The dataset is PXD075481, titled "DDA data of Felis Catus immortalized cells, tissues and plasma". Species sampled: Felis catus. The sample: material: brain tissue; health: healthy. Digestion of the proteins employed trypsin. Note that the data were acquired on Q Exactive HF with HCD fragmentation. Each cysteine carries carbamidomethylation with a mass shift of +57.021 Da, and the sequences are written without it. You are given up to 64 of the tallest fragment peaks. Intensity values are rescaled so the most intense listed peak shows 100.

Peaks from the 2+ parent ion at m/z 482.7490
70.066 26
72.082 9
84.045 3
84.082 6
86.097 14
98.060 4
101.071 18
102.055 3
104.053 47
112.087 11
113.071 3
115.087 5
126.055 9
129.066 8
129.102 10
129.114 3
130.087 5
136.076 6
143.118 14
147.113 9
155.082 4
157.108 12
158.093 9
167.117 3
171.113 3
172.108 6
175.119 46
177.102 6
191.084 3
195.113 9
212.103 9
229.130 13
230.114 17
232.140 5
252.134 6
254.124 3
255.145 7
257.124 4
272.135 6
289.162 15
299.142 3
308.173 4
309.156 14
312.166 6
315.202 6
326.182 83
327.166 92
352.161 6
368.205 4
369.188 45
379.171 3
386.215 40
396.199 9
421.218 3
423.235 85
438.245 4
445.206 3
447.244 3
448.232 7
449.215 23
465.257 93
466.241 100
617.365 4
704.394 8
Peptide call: AVYDSNPAK 0.40; else GAMSTQQIK via the M+1 peak 0.05
Precursor neutral mass: 963.483 Da
Peak identities under the best match: Imm-P at 70.066, Imm-V at 72.082, Imm-K-NH3 at 84.082, y1-H2O at 129.102, y1-NH3 at 130.087, Imm-Y at 136.076, a2 at 143.118, y1 at 147.113, b2 at 171.113, y3 at 315.202